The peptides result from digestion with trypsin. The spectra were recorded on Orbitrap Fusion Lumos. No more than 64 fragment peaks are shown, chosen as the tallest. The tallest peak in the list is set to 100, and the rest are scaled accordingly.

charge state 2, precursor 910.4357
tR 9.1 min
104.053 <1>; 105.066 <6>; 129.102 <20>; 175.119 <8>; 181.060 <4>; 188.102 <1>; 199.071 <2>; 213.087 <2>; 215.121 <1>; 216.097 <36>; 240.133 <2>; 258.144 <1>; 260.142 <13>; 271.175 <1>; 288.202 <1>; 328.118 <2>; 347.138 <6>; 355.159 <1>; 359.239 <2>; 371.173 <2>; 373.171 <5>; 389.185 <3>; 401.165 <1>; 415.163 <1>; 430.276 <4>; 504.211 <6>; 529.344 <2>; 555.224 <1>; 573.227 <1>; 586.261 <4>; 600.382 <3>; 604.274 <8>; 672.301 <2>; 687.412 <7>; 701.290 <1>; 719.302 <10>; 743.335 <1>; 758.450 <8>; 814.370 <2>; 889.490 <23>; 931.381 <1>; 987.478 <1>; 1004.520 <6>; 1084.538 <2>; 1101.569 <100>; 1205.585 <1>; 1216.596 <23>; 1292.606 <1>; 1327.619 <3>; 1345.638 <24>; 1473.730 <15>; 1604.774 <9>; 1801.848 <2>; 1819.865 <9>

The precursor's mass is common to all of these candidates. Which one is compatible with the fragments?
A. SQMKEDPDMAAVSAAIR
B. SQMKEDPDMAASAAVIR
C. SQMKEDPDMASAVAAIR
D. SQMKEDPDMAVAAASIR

Best fit: C

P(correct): 99%
Fragment ions: imm(M) = 104.053; y1 = 175.119; a2 = 188.102; b2-NH3 = 199.071; int DP = 213.087; b2 = 216.097; int KE-H2O = 240.133; int KE = 258.144; int MK = 260.142; y2-NH3 = 271.175; y2 = 288.202; b3 = 347.138; int KED-H2O = 355.159; y3 = 359.239; int MKE-H2O = 371.173; int KED = 373.171; int MKE = 389.185; int PDMA = 415.163; y4 = 430.276; int MKED = 504.211; y5 = 529.344; b5-H2O = 586.261; y6 = 600.382; b5 = 604.274; y7 = 687.412; b6-H2O = 701.290; b6 = 719.302; y8 = 758.450; b16-H2O^2 = 814.370; y9 = 889.490; b8 = 931.381; y10 = 1004.520; y11-NH3 = 1084.538; y11 = 1101.569; y12 = 1216.596; y13-H2O = 1327.619; y13 = 1345.638; y14 = 1473.730; y15 = 1604.774; p = 1819.865